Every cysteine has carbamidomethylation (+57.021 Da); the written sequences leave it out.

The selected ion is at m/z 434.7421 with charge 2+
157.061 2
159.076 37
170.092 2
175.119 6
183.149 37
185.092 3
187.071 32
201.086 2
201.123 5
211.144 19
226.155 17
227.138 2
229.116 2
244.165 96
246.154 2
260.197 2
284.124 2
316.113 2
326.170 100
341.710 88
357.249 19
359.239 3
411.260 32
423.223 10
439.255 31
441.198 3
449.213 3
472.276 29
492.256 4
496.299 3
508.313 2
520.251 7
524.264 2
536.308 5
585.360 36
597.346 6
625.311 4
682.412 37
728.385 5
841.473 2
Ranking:
1. ADPLDIPK - almost certain
Modified residues: none
Formula: C39H65N9O13
Monoisotopic mass: 867.4702 Da
Precursor mass error: -0.6 ppm
Matched intensity: 85%
Bond coverage: 5 of 7
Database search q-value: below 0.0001
From protein: Dihydroorotase (pyrC, Q5LQ43)
Position in protein: 315-322
Protein's organism: Ruegeria pomeroyi
Fragment ions:
m/z 244.165: y2
m/z 357.249: y3
m/z 472.276: y4
m/z 585.360: y5
m/z 682.412: y6
m/z 341.710: y6^2
m/z 187.071: b2
m/z 284.124: b3
m/z 226.155: y2-H2O
m/z 227.138: y2-NH3
m/z 159.076: a2
m/z 183.149: int. PL-CO
m/z 201.123: int. LD-CO
m/z 211.144: int. PL
m/z 229.116: int. LD
m/z 326.170: int. DPL
m/z 439.255: int. PLDI
m/z 441.198: int. DPLD
m/z 536.308: int. PLDIP

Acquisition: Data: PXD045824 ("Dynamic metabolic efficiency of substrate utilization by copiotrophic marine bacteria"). The study's record names Alteromonas macleodii and Ruegeria pomeroyi DSS-3. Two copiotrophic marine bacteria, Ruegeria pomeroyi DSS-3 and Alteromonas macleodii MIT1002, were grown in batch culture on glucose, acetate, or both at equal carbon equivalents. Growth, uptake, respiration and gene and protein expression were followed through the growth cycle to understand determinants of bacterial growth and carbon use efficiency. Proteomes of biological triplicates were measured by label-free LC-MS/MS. Proteins were cut into peptides with trypsin. These spectra were measured on Orbitrap Fusion.